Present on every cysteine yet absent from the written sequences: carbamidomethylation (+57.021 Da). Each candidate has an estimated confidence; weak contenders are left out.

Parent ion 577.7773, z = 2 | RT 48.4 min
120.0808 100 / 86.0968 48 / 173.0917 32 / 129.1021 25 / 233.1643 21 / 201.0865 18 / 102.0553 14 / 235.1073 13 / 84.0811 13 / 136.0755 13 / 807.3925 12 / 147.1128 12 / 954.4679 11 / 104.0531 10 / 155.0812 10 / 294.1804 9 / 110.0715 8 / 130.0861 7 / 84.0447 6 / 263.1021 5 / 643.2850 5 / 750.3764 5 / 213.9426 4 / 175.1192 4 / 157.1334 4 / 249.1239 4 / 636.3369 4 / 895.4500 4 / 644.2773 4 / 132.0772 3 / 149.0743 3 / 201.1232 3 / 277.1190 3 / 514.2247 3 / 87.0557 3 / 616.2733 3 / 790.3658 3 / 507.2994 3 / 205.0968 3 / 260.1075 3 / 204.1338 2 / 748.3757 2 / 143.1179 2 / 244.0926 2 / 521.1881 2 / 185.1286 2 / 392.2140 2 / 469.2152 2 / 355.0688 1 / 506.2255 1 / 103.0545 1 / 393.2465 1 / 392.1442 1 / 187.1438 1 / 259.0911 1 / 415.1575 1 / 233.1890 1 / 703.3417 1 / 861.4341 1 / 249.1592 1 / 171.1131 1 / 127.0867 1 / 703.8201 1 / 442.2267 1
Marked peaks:
84.04  E-H2O immonium
84.08  K-NH3 immonium
87.06  N immonium
102.06  E immonium
120.08  F immonium
129.10  y1-H2O+
130.09  y1-NH3+
147.11  y1+
173.09  a2+
201.09  b2+
205.10  internal FG
244.09  internal NE
249.12  internal EF-CO
277.12  internal EF
294.18  y2+
393.25  y3+
415.16  internal GNEN
507.30  y4+
636.34  y5+
750.38  y6+
790.37  y7-NH3+
807.39  y7+
954.47  y8+
Top hit: AEFGNENVFK (99%)
Chemical formula: C52H75N13O17; Calculated mass: 1153.5404 Da; Error: -0.3 ppm; Explained intensity: 59%; Source protein: Uncharacterized protein (DPMN_108715, A0A9D4K9F4); Location: 490-499; Species: Dreissena polymorpha; Precursor neutral mass: 1153.540 Da; Order not fixed by the main ion series: A1-E2

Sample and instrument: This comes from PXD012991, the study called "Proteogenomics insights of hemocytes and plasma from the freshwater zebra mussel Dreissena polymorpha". organism=Dreissena polymorpha. For digestion, trypsin was used. The experiment used Q Exactive as its mass spectrometer.